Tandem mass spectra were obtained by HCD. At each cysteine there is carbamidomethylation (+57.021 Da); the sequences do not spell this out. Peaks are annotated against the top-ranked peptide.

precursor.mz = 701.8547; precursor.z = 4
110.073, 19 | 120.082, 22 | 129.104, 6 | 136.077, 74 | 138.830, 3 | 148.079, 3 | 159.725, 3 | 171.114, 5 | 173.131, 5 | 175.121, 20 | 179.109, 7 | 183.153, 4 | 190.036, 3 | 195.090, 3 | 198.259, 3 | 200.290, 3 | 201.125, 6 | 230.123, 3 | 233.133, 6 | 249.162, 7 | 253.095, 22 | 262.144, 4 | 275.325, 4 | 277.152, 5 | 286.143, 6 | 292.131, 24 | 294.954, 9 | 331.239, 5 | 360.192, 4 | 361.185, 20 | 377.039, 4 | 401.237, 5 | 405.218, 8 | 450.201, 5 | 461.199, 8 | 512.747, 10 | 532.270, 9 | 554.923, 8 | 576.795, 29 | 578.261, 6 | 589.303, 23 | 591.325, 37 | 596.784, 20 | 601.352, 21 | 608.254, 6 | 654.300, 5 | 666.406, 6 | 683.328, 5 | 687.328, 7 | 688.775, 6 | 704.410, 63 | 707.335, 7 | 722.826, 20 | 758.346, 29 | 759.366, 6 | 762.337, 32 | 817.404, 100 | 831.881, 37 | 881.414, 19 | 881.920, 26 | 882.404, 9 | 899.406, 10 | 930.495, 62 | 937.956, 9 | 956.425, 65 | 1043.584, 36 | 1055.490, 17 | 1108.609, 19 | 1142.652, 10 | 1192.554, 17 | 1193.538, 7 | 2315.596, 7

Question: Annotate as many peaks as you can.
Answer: 110.07 (immonium H), 120.08 (immonium F), 171.11 (int(GL)), 175.12 (y1), 195.09 (int(GH)), 201.13 (b3(2+)), 253.10 (int(HD)), 286.14 (int(GLD)), 361.19 (y3), 401.24 (b3), 450.20 (y8(2+)), 532.27 (b4), 554.92 (y15(3+)), 589.30 (b5), 596.78 (y11(2+)), 654.30 (y12(2+)), 722.83 (y13(2+)), 758.35 (y14(2+)), 762.34 (y7), 817.40 (b7), 831.88 (y15(2+)), 881.41 (y16(2+)), 881.92 (y16(2+) isotope), 899.41 (y8), 930.50 (b8), 937.96 (y17(2+)), 956.43 (y9), 1043.58 (b9), 1055.49 (y10), 1142.65 (b10), 1192.55 (y11)

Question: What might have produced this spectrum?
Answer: RMLMGLDLLVFAHDHVGHGQSEGER (prob. 0.99)

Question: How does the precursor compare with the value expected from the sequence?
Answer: With a calculated m/z of 701.8484, the error comes to +8.9 ppm.

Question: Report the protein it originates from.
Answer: Monoglyceride lipase (MGLL, Q99685), residues 63 to 87.